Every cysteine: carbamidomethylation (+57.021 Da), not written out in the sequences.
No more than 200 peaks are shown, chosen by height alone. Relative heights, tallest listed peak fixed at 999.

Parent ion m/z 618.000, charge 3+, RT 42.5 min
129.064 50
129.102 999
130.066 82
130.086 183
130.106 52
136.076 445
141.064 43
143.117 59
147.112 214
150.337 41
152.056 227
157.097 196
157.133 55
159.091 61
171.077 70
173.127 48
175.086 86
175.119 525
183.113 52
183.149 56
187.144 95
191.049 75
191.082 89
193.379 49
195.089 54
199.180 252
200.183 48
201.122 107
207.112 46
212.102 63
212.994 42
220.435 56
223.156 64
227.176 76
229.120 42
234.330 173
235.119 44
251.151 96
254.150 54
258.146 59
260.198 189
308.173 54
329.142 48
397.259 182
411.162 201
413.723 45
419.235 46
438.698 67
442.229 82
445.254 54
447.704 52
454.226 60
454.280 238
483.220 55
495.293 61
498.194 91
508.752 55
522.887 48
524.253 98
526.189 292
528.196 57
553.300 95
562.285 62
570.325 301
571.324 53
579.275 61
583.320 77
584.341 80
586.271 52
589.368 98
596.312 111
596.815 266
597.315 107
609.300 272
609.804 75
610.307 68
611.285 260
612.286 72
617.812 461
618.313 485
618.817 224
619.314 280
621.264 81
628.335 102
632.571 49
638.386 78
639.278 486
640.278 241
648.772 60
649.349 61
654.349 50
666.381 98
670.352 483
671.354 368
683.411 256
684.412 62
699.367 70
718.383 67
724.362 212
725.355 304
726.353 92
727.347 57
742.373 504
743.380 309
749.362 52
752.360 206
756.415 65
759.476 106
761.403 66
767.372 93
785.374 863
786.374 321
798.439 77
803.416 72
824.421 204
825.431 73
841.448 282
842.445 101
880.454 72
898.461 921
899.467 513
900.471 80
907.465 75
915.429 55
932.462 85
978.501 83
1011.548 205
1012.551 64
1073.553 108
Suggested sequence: (carb)-DLKLDNVLLDSEGHIK
Confidence in the match: confident, 99%
Calculated mass: 1850.9738 Da
Cleavages seen: 11 of 15
From protein: Protein kinase C iota type (PRKCI, P41743)
Protein's organism: Homo sapiens
Stretches of unproven order: D1-D5
Peak identities: y1-H2O (129.102) | y1-NH3 (130.086) | y1-H2O iso1 (130.106) | y1 (147.112) | y2 (260.198) | int(GHI) (308.173) | y3 (397.259) | int(SEGH) (411.162) | int(LDNV) (442.229) | y4 (454.280) | b4-H2O (495.293) | y5 (583.320) | b5 (628.335) | y6 (670.352) | y6 iso1 (671.354) | y13-NH3^2+ (718.383) | b6-H2O (724.362) | b6-NH3 (725.355) | b6-NH3 iso1 (726.353) | b6 (742.373) | b6 iso1 (743.380) | y7-H2O (767.372) | y7 (785.374) | y7 iso1 (786.374) | b7-NH3 (824.421) | b7-NH3 iso1 (825.431) | b7 (841.448) | b7 iso1 (842.445) | y8-H2O (880.454) | y8 (898.461) | y8 iso1 (899.467) | y8 iso2 (900.471) | y9 (1011.548) | y9 iso1 (1012.551)

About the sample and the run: Organism: Homo sapiens. Recorded for this sample: material: lung tissue; clinical group: lung squamous cell carcinoma tumor; method: label-free LC-MS/MS, Q Exactive, basic reversed-phase fractionation; fraction: bRPLC fraction 04. The digest was prepared with trypsin. Ions fragmented via HCD.